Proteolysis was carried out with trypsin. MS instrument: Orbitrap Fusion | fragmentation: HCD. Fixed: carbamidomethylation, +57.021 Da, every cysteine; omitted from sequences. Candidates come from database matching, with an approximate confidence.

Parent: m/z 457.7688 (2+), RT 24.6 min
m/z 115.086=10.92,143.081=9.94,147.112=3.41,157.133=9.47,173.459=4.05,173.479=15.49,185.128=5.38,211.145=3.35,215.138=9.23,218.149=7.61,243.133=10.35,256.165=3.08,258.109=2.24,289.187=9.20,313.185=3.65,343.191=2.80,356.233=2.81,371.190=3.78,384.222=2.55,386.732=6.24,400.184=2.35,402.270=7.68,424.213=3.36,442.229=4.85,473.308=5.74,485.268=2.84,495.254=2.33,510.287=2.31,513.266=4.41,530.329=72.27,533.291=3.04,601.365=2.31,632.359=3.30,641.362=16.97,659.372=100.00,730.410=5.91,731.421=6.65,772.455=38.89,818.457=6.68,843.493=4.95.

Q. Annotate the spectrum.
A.
147.112,y1 +K
218.149,y2 +A
289.187,y3 +A
402.270,y4 +L
473.308,y5 +A
530.329,y6 +G
659.372,y7 +E
772.455,y8 +I
386.732,y8++
843.493,y9 +A
143.081,b2 +AA
256.165,b3 +I
442.229,b5 +EG
513.266,b6 +A
641.362,y7-H2O
495.254,b6-H2O
115.086,a2
485.268,a6
157.133,internal AI-CO
185.128,internal AI
215.138,internal IE-CO
243.133,internal IE
258.109,internal EGA
313.185,internal GALA
371.190,internal AIEG

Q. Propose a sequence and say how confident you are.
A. AAIEGALAAK 0.99